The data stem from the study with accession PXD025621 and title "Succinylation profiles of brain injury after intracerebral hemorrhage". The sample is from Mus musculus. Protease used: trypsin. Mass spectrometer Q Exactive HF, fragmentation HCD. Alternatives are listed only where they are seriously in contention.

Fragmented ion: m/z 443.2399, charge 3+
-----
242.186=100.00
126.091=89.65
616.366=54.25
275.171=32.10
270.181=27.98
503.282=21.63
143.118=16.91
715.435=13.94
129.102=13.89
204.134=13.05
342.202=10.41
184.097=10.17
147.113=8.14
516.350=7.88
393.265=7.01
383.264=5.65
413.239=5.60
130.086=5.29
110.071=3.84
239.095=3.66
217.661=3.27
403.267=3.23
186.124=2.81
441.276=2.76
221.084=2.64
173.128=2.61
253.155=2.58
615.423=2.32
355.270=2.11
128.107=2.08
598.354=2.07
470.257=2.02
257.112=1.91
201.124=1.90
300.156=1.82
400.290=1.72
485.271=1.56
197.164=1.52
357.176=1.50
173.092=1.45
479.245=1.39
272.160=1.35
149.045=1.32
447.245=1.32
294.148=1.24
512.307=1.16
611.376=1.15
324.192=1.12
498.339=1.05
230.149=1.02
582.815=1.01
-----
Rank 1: VTAVHK[+100.0160]ANIM[+15.9949]K
Estimated probability: 0.90
PTMs: succinylation on K6 and oxidation on M10 | Explained intensity: 8% | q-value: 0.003 | Neutral mass: 1326.698 Da | Residues whose order the peaks leave open: V1-T2, H5-I9
Fragment assignments:
| m/z | ion |
|---|---|
| 147.113 | y1 |
| 294.148 | y2 |
| 479.245 | y7++ |
| 201.124 | b2 |
| 272.160 | b3 |
| 129.102 | y1-H2O |
| 130.086 | y1-NH3 |
| 230.149 | y2-CH4SO |
| 447.245 | y7-CH4SO++ |
| 173.128 | a2 |
| 110.071 | immonium H |